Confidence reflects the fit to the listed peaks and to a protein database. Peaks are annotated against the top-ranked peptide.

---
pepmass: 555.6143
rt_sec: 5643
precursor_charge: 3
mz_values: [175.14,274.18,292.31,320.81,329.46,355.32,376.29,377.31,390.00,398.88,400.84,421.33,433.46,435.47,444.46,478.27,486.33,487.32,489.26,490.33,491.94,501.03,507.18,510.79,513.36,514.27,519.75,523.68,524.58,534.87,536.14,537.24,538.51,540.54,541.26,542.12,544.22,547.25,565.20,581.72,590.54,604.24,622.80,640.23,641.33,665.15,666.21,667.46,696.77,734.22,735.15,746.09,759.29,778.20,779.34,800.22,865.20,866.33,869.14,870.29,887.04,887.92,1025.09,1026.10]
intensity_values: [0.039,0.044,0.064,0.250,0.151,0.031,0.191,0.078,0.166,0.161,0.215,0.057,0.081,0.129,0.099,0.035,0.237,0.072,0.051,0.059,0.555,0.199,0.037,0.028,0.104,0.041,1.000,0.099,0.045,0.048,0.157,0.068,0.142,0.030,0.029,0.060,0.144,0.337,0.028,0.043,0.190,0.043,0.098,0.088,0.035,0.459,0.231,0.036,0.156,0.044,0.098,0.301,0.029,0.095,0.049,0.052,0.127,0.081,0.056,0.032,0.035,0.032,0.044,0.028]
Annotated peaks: 491.94 = b8-H2O++, 665.15 = y5, 746.09 = b12++, 486.33 = b3, 666.21 = y5 M+1, 400.84 = b6++, 501.03 = b8++, 590.54 = y10++, 390.00 = y6++, 536.14 = y4, 696.77 = b11++, 865.20 = y7, 513.36 = y8++, 444.46 = b7++, 622.80 = b10++, 778.20 = y6, 640.23 = b5, 433.46 = y7++, 866.33 = y7 M+1, 487.32 = b3 M+1, 537.24 = y4 M+1, 800.22 = b6, 779.34 = y6 M+1, 274.18 = y2, 175.14 = y1, 641.33 = b5 M+1
Proposed peptide: [+229.1629]-AANPGC[+57.0215]SLEDFVR (very high)
PTMs: a TMT 6/10/11-plex tag on the N-terminus and carbamidomethylation on C6
Monoisotopic mass: 1663.8191 Da
Error: +1.2 ppm
Intensity explained: 51%
Backbone bonds with an ion: 9 of 12
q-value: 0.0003
From protein: Rab3 GTPase-activating protein catalytic subunit (RAB3GAP1, Q15042)
Species: Homo sapiens
Observed mass: 1663.821 Da

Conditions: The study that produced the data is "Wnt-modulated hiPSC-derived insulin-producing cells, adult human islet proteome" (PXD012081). Species: Homo sapiens. Experimental condition: run type: fraction series; material: hiPSC-derived pancreatic endocrine cells and adult pancreatic islets (mixed in TMT pool); extract: basic pH reversed-phase peptide fraction. Cleaved with trypsin. Spectra were acquired by CID fragmentation; the instrument was Orbitrap Fusion. Fragment m/z values are accurate only to about 0.5.